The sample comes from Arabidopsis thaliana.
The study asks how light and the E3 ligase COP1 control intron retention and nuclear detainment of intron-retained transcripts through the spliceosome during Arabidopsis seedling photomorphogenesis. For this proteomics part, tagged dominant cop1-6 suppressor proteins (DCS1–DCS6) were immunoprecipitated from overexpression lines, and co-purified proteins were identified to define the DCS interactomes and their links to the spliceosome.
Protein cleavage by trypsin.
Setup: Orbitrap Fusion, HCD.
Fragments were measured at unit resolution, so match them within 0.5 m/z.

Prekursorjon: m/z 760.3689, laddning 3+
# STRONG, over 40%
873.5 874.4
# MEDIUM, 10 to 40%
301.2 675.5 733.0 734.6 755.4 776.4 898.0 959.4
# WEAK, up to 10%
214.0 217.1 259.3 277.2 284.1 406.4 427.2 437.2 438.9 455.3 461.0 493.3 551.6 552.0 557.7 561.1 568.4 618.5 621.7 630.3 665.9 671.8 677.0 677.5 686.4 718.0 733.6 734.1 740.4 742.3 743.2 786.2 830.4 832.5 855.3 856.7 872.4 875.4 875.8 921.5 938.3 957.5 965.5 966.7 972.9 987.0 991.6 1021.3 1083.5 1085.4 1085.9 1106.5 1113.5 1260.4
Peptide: WNSPKEQIFEM[Oxidation]PTGGAAIMR
Est. probability: 99%
Monoisotopic mass: 2278.0875 Da | Precursor mass error: -1.1 ppm | Share of listed intensity explained: 39% | Backbone bonds with an ion: 7 of 19 | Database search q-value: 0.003 | Measured neutral mass: 2278.085 Da | Stretches of unproven order: W1-N2, S3-P4, K5-E6, Q7-M11, G15-R20
Peak identities:
618.5,y6
675.5,y7
776.4,y8
873.5,y9
898.0,y16++
301.2,b2
742.3,b6
284.1,b2-NH3
965.5,b8-H2O
1113.5,b9-NH3
874.4,y9 iso1